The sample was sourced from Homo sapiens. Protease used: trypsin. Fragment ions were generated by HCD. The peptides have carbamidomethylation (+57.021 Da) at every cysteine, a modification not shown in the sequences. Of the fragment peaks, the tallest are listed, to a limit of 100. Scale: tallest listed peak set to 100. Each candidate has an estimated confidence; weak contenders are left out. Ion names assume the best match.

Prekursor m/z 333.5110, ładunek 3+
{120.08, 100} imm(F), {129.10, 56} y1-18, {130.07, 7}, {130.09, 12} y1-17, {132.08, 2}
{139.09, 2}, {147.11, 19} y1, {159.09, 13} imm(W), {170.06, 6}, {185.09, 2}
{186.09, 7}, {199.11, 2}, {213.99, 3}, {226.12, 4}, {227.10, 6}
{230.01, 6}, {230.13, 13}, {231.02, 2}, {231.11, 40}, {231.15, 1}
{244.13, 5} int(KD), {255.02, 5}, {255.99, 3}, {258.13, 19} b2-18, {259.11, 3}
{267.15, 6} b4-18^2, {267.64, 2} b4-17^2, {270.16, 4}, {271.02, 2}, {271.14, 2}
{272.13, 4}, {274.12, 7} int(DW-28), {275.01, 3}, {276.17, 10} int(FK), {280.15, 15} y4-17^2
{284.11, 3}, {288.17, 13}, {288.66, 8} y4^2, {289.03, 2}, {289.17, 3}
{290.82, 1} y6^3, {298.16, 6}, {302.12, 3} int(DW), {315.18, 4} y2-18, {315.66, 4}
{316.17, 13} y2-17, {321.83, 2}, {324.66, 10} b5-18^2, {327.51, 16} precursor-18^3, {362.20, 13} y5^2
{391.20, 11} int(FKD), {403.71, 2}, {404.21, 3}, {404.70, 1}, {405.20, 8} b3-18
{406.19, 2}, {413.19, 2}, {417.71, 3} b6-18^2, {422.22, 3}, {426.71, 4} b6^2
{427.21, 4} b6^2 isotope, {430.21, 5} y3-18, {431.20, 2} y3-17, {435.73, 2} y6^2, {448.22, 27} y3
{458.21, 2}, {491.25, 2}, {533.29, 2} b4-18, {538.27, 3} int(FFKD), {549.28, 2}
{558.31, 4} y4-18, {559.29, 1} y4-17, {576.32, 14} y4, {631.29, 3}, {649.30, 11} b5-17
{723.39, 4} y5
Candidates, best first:
1) QFFKDWK [0.99]
Modifications: none | Molecular formula: C50H67N11O11 | Calculated mass: 997.5022 Da | Explained intensity: 70% | Protein match: Macrophage-capping protein (CAPG, P40121) | Species: Homo sapiens | Order not fixed by the main ion series: D5-W6